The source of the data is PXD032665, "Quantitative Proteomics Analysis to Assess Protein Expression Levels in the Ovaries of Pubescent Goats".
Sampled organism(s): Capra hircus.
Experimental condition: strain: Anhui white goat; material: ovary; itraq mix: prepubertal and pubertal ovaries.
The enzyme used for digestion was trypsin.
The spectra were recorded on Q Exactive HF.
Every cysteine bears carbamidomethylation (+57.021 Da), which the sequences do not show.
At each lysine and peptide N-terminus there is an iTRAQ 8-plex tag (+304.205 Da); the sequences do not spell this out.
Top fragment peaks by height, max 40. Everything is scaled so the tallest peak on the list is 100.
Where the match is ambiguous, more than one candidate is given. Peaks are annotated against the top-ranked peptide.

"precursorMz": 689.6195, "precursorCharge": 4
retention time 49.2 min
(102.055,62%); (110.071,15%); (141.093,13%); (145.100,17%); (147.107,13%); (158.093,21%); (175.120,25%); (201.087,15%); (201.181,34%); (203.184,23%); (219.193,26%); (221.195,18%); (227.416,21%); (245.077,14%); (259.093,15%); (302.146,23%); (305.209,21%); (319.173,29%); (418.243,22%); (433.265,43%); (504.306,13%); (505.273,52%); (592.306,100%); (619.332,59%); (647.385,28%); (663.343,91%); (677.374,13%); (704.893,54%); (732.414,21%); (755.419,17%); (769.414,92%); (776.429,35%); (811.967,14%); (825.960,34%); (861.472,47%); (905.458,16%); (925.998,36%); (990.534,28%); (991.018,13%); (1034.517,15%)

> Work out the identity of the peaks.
[(175.120, "y1"), (319.173, "y3"), (418.243, "y4"), (505.273, "y5"), (592.306, "y6"), (663.343, "y7"), (776.429, "y8"), (905.458, "y9"), (1034.517, "y10"), (433.265, "b1"), (504.306, "b2"), (619.332, "b3"), (732.414, "b4"), (861.472, "b5"), (647.385, "b6++"), (704.893, "b7++"), (769.414, "b8++"), (825.960, "b9++"), (925.998, "b11++"), (990.534, "b12++"), (158.093, "y1-NH3"), (302.146, "y3-NH3"), (201.087, "internal AE"), (245.077, "internal DE"), (259.093, "internal EE"), (677.374, "internal EKD"), (102.055, "immonium E")]

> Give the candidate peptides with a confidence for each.
QADLEKDELAEELASSVSGR
Confidence: 99%

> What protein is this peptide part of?
Myosin-11 (MYH11, A0A452E5B5), residues 1705 to 1724.

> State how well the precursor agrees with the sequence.
Theory gives m/z 689.6197; the error is then -0.3 ppm.